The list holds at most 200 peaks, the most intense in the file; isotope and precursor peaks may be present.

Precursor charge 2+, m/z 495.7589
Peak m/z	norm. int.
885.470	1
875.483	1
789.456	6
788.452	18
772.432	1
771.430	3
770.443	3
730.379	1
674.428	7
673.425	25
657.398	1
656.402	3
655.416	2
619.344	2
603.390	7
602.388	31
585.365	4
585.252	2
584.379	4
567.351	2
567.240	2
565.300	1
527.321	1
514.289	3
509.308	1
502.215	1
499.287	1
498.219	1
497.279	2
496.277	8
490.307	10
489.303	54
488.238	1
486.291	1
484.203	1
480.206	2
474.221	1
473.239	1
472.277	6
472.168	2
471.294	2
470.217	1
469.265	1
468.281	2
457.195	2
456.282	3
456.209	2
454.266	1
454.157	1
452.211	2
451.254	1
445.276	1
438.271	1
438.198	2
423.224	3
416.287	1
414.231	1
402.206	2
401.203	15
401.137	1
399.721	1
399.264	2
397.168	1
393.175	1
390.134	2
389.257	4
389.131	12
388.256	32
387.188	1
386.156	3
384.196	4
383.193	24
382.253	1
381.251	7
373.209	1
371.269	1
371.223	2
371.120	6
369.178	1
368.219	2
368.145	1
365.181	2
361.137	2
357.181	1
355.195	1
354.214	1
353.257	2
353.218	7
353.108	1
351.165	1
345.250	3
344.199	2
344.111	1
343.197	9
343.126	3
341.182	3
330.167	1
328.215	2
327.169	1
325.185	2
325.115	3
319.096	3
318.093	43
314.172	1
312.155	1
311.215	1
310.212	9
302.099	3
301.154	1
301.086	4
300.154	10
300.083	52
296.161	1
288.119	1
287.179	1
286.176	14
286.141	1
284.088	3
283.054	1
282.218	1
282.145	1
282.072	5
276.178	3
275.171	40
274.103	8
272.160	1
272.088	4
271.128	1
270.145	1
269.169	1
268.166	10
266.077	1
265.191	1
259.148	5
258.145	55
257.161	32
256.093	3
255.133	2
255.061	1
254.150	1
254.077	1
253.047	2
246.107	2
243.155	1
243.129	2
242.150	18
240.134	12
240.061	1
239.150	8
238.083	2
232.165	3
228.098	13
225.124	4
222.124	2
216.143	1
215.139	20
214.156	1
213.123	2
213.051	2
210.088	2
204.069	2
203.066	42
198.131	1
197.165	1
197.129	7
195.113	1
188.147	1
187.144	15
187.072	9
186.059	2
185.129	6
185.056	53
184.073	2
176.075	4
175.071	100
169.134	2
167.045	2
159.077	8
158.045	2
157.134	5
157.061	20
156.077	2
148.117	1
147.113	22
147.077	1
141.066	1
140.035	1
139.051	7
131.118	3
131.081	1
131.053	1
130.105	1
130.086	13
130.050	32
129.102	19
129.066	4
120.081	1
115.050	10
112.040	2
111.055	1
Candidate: DSDALTLQK (firm, 99%)
PTMs: none; Theoretical neutral mass: 989.5029 Da; Mass error: +0.3 ppm; Bond coverage: 8 of 8; Precursor neutral mass: 989.503 Da
Fragment annotation: 129.102 y1-H2O | 130.086 y1-NH3 | 130.105 y1-H2O isotope | 147.113 y1 | 148.117 y1 isotope | 157.134 int AL-CO | 159.077 int DA-CO | 175.071 a2 | 176.075 a2 isotope | 185.056 b2-H2O | 185.129 int AL | 186.059 b2-H2O isotope | 187.072 int DA | 187.144 int LT-CO | 188.147 int LT-CO isotope | 197.129 int LT-H2O | 198.131 int LT-H2O isotope | 203.066 b2 | 204.069 b2 isotope | 214.156 int LQ-CO | 215.139 int LT | 216.143 int LT isotope | 242.150 int LQ | 243.155 int LQ isotope | 256.093 int SDA-H2O | 257.161 y2-H2O | 258.145 y2-NH3 | 259.148 y2-NH3 isotope | 268.166 int ALT-H2O | 269.169 int ALT-H2O isotope | 274.103 int SDA | 275.171 y2 | 276.178 y2 isotope | 286.176 int ALT | 287.179 int ALT isotope | 300.083 b3-H2O | 300.154 int DAL | 301.086 b3-H2O isotope | 318.093 b3 | 319.096 b3 isotope | 325.185 int TLQ-H2O | 343.197 int TLQ | 344.199 int TLQ isotope | 361.137 a4 | 371.120 b4-H2O | 387.188 int SDAL | 388.256 y3 | 389.131 b4 | 389.257 y3 isotope | 390.134 b4 isotope | 399.264 int ALTL | 401.203 int DALT | 402.206 int DALT isotope | 456.282 int LTLQ | 471.294 y4-H2O | 472.277 y4-NH3 | 474.221 a5 | 484.203 b5-H2O | 489.303 y4 | 490.307 y4 isotope | 502.215 b5 | 584.379 y5-H2O | 585.252 b6-H2O | 585.365 y5-NH3 | 602.388 y5 | 603.390 y5 isotope | 655.416 y6-H2O | 656.402 y6-NH3 | 673.425 y6 | 674.428 y6 isotope | 770.443 y7-H2O | 771.430 y7-NH3 | 772.432 y7-NH3 isotope | 788.452 y7 | 789.456 y7 isotope | 875.483 y8

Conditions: Sample details: run type: standard. Tandem mass spectra were obtained by HCD. Sample: chemically synthesised peptides.